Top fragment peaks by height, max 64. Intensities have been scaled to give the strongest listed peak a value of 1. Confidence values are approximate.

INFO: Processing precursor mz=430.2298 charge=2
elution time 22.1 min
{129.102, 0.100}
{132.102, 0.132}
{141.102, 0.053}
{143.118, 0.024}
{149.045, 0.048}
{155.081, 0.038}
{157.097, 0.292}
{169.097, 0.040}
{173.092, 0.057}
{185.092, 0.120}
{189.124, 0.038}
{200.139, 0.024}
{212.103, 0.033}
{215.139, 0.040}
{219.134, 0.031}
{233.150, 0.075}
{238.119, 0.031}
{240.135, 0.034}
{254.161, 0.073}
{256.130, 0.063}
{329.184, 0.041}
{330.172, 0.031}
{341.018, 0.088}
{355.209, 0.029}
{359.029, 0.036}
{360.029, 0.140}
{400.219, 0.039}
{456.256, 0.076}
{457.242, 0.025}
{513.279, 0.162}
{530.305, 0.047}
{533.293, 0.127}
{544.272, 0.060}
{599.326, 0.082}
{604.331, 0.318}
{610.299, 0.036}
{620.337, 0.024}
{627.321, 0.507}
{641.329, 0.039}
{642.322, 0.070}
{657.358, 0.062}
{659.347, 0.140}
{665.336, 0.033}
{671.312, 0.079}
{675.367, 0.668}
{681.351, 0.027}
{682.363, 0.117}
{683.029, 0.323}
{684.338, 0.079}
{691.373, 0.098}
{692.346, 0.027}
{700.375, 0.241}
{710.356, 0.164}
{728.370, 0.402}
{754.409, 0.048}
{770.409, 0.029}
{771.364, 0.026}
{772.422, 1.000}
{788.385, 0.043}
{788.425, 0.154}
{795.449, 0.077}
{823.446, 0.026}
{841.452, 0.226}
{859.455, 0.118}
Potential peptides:
- SPAAKEGSL, 0.90
- SPANEKTL, 0.05
Intensity explained: 44%
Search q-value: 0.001
Protein's organism: Homo sapiens
Marked peaks under the best match: {"132.102": "y1+", "141.102": "int PA-CO", "157.097": "a2+", "169.097": "int PA", "185.092": "b2+", "200.139": "int AK", "219.134": "y2+", "238.119": "b3-H2O+", "240.135": "int PAA", "256.130": "b3+", "329.184": "y7-H2O++", "400.219": "int AAKE", "533.293": "y5+", "604.331": "y6+", "641.329": "b7+", "657.358": "y7-H2O+", "675.367": "y7+", "754.409": "y8-H2O+", "772.422": "y8+", "859.455": "prec+"}

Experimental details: Sample species: Homo sapiens. Experimental condition: material: primary tumor tissue (colon); clinical group: colorectal adenocarcinoma; extract: HLA class I peptides (W6/32 immunoprecipitation). Digestion: none; peptides measured without protease treatment. The mass spectrometer was Orbitrap Ascend.